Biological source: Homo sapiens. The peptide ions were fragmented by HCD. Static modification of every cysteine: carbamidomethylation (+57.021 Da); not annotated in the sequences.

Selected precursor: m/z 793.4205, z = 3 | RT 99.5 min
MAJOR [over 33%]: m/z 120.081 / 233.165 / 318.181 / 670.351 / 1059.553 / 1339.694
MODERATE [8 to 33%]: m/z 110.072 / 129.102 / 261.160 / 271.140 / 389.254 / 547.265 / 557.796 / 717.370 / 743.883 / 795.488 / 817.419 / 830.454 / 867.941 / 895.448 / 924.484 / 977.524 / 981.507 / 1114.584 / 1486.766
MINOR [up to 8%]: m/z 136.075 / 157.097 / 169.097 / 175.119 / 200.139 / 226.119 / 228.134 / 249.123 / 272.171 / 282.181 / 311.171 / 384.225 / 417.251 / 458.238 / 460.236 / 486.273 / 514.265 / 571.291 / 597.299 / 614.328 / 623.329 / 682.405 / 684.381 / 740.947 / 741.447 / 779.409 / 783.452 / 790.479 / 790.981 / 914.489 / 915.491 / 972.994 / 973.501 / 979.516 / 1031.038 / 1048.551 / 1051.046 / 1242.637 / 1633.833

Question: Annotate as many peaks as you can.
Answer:
175.119	y1
272.171	y2
460.236	y4
547.265	y5
717.370	y7
830.454	y8
977.524	y9
1114.584	y10
557.796	y10^2+
1242.637	y11
1339.694	y12
670.351	y12^2+
1486.766	y13
743.883	y13^2+
1633.833	y14
817.419	y14^2+
867.941	y15^2+
924.484	y16^2+
981.507	y17^2+
1031.038	y18^2+
1059.553	y19^2+
261.160	b2
318.181	b3
417.251	b4
972.994	y17-17^2+
1051.046	y19-17^2+
514.265	b5-17
979.516	b18-18^2+
233.165	a2
389.254	a4
129.102	internal-GV-28
157.097	internal-GV
200.139	internal-NL-28
226.119	internal-PQ
228.134	internal-NL
249.123	internal-TF
271.140	internal-GVN
384.225	internal-IGVN
623.329	internal-PQHFL
110.072	H immonium
120.081	F immonium
973.501	y17-17^2+ isotope

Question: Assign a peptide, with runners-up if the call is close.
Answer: FIGVNLTFFPQHFLGLSGMPR (0.99)

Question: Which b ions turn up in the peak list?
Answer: b2, b3 and b4.

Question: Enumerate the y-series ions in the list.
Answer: y1, y2, y4, y5, y7, y8, y9, y10, y11, y12, y13, y14, y15, y16, y17, y18 and y19.

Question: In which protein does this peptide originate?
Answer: Cytochrome c oxidase subunit 1 (MT-CO1, P00395), residues 418 to 438.